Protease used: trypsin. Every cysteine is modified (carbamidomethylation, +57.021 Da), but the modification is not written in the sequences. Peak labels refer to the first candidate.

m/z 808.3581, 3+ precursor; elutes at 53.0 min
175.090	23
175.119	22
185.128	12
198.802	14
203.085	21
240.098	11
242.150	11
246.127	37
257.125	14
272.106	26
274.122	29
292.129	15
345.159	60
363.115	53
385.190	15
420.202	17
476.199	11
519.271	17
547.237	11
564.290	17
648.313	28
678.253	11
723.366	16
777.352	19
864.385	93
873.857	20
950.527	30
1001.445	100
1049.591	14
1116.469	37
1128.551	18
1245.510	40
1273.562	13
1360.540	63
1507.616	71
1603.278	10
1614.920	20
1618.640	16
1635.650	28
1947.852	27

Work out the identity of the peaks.
y1 +R 175.119
y3 +NM 420.202
y4 +V 519.271
y5 +E 648.313
y6 +E 777.352
y7 +S 864.385
y8 +H 1001.445
y9 +D 1116.469
y10 +E 1245.510
y11 +D 1360.540
y12 +F 1507.616
y13 +Q 1635.650
y16 +AIQ 1947.852
b2 +AM 203.085
b3 +C 363.115
b4 +L 476.199
b5 +A 547.237
y13-NH3 1618.640
y14-NH3++ 873.857
a2 175.090
internal-LA 185.128
internal-IQ 242.150
internal-CL-CO 246.127
internal-QQ 257.125
internal-CL 274.122
internal-CLA 345.159

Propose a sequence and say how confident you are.
1. AMCLAIQQFDEDHSEEVNMR [90%]

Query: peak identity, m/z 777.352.
The ion y6 accounts for m/z 777.352: the last 6 residues (EEVNMR), charge 1+.

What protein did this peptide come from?
Adenylate cyclase type 9 (A0A3Q0KJS6), residues 487 to 506; it is shared, with other genes numbering 1.

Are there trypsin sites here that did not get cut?
None.

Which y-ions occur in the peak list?
y1, y3, y4, y5, y6, y7, y8, y9, y10, y11, y12, y13 and y16.